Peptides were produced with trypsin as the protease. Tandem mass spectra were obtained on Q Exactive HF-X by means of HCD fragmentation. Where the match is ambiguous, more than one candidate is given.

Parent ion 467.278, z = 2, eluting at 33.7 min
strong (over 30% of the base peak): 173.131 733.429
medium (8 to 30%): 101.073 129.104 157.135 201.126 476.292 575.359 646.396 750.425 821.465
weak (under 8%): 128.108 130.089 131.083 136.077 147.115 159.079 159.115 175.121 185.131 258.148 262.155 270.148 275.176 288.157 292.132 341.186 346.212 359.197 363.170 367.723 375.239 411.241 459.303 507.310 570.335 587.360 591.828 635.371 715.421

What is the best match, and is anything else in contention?
TVSAVTISR - 0.99

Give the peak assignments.
- 175.121: y1
- 262.155: y2
- 375.239: y3
- 476.292: y4
- 575.359: y5
- 646.396: y6
- 733.429: y7
- 201.126: b2
- 288.157: b3
- 359.197: b4
- 715.421: y7-H2O
- 270.148: b3-H2O
- 341.186: b4-H2O
- 173.131: a2
- 131.083: internal-SA-CO
- 159.079: internal-SA
- 258.148: internal-VSA

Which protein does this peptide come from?
Cell shape-determining protein MreC (mreC, A0AB35FYH9, Leuconostoc gelidum), residues 121 to 129; the same sequence is also encoded elsewhere (other genes: 2).

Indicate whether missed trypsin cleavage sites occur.
Zero missed sites.

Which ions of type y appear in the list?
y1, y2, y3, y4, y5, y6 and y7.